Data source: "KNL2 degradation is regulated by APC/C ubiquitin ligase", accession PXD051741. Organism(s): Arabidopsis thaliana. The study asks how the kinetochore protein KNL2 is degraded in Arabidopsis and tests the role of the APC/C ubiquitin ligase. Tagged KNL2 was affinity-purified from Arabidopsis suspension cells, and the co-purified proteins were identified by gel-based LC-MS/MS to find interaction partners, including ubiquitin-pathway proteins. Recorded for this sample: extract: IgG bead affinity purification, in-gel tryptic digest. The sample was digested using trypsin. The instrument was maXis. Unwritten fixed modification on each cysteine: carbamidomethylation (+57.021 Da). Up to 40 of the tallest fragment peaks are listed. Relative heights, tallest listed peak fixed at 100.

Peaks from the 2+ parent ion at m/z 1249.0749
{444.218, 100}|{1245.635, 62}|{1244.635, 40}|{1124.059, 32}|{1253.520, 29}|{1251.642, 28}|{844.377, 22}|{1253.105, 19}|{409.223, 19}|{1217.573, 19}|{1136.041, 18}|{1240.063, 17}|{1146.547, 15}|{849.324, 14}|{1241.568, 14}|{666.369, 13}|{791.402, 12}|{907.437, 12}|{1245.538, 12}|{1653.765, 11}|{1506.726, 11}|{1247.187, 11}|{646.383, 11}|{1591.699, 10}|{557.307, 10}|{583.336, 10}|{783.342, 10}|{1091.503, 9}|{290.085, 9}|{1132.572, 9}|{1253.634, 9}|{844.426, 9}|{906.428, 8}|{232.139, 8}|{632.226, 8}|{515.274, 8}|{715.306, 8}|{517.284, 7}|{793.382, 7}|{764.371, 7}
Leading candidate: GNEMAEVLM(ox)DFPQLTM(ox)TLPDGR 0.90
Modifications: oxidation on M9 and oxidation on M16
Calculated monoisotopic mass: 2496.1335 Da
Bond coverage: 8 of 21
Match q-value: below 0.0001
Measured neutral mass: 2496.135 Da
Order taken from the database: G1-E6, V7-L8, D10-F11, P12-L14, T15-T17, P19-D20, G21-R22
Marked peaks:
y2: 232.139
y4: 444.218
y5: 557.307
b6: 632.226
b8: 844.377
y8: 906.428
prec-H2O++: 1240.063
y11: 1244.635
b11: 1253.520
y13: 1506.726
b14: 1591.699
y14: 1653.765